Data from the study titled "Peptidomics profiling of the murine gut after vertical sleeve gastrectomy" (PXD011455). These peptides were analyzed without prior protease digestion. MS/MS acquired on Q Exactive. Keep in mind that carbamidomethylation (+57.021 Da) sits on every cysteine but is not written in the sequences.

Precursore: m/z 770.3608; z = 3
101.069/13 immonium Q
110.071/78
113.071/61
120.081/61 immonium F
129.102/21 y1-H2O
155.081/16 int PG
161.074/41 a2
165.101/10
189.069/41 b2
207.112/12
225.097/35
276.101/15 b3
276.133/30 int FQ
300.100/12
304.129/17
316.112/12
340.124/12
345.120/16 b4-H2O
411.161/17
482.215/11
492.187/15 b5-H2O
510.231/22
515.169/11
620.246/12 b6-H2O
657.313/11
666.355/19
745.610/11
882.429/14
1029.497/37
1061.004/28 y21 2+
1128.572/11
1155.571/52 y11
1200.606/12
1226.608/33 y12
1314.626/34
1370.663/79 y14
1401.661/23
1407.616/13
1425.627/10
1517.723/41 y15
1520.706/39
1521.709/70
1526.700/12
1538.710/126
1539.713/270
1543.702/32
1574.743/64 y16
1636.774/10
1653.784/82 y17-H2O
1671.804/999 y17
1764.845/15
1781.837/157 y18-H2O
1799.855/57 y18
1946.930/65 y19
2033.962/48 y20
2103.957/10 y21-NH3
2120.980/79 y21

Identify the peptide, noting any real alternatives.
GMSSFQPGFGSAGGSNTFSRTTK
Probability correct: 99%